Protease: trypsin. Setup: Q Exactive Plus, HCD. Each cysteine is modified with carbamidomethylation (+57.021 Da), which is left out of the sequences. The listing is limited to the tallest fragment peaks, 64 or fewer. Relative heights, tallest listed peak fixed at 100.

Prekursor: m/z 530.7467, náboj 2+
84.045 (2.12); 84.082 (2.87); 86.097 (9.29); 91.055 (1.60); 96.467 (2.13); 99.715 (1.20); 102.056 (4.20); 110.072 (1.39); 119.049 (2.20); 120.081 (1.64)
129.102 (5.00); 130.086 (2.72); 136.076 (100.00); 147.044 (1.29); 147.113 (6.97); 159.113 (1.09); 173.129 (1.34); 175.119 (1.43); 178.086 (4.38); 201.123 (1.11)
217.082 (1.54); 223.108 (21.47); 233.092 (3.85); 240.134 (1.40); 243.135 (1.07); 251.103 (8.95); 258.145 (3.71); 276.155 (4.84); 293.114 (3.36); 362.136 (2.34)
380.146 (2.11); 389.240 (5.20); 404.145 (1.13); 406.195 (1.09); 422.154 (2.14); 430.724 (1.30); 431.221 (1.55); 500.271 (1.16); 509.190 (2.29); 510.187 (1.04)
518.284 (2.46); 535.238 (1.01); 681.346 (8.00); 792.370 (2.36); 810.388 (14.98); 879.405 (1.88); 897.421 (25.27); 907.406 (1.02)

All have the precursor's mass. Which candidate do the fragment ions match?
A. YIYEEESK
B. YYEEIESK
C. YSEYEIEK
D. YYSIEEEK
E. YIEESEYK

C.

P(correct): 99%
Fragment annotation: 136.076 is imm. Y | 897.421 is y7 | 223.108 is a2 | 810.388 is y6 | 86.097 is imm. L/I | 251.103 is b2 | 681.346 is y5 | 147.113 is y1 | 389.240 is y3 | 129.102 is y1-H2O | 276.155 is y2 | 102.056 is imm. E | 233.092 is b2-H2O | 258.145 is y2-H2O | 293.114 is internal EY | 84.082 is imm. K-NH3 | 130.086 is y1-NH3 | 518.284 is y4 | 362.136 is b3-H2O | 509.190 is internal SEYE | 422.154 is internal EYE | 84.045 is imm. E-H2O | 380.146 is b3 | 879.405 is y7-H2O | 217.082 is internal SE | 500.271 is y4-H2O | 404.145 is internal EYE-H2O | 406.195 is internal YEI | 243.135 is internal EI | 535.238 is internal EYEI